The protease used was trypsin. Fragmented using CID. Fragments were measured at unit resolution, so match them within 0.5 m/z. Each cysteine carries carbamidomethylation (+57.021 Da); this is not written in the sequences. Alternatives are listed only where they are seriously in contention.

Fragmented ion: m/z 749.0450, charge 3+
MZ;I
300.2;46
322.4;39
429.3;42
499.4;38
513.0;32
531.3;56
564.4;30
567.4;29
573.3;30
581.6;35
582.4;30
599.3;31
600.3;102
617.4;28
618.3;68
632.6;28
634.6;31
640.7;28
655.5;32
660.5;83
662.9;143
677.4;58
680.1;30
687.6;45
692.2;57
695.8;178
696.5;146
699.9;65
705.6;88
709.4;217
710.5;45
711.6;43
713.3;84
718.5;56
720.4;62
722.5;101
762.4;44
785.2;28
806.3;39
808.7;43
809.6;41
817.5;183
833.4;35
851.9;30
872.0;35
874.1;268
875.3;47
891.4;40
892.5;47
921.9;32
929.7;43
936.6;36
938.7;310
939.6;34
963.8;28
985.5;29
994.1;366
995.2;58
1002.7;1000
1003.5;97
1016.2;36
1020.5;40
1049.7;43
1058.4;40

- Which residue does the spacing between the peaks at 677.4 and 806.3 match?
  gap=128.9; residue=glutamate (E); residue mass=129.0

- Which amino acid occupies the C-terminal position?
  Arginine (R).

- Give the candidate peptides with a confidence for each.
  LQQELQDARDQNELLEFR - 0.99

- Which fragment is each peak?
  564.4 = y4 | 677.4 = y5 | 806.3 = y6 | 660.5 = y10^2+ | 695.8 = y11^2+ | 817.5 = y13^2+ | 874.1 = y14^2+ | 938.7 = y15^2+ | 1002.7 = y16^2+ | 720.4 = b12^2+ | 722.5 = b6-18 | 662.9 = y16-18^3+ or b11^2+